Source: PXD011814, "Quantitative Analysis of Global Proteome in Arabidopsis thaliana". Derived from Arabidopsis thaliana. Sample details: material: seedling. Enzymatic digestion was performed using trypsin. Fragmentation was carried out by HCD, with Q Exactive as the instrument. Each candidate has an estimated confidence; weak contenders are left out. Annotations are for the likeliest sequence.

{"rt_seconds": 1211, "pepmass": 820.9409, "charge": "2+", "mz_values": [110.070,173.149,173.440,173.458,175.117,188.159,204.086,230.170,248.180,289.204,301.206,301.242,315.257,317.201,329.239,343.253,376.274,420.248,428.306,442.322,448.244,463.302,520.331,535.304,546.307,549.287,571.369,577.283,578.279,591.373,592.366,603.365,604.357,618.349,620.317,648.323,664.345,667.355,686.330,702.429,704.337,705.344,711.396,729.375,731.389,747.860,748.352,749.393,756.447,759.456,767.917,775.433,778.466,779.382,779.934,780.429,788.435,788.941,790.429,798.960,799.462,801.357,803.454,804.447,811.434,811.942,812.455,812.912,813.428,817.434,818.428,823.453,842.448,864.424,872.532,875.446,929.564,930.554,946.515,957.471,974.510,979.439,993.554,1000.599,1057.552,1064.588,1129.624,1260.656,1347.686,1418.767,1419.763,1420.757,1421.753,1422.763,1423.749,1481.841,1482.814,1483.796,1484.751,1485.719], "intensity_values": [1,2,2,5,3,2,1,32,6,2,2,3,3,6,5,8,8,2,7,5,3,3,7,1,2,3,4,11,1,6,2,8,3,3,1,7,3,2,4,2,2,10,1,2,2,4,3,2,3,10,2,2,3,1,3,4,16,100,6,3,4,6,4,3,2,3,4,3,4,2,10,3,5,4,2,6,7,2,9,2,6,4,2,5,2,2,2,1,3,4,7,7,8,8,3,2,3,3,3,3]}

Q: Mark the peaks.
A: y1 +K[+229.1629] 376.274 | y2 +S 463.302 | y3 +G 520.331 | y4 +M[+15.9949] 667.355 | y6 +GV 823.453 | y8 +GI 993.554 | y9 +A 1064.588 | b1 +[+229.1629]-S 317.201 | b2 +M 448.244 | b3 +E 577.283 | b4 +A 648.323 | b5 +G 705.344 | b6 +I 818.428 | b7 +G 875.446 | b8 +V 974.510 | y4-64 603.365 | y5-64 702.429 | y5-17 749.393 | y6-64 759.456 | y7-64 872.532 | y8-64 929.564 | y9-64 1000.599 | b9-64 1057.552 | a1 289.204 | a2 420.248 | a3 549.287 | a6 790.429 | a8 946.515 | prec-64^2 788.941 | prec-18^2 811.942 | tag ion 230.170

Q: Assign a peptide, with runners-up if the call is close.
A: {"[+229.1629]-SMEAGIGVM[+15.9949]GSK[+229.1629]": 0.99}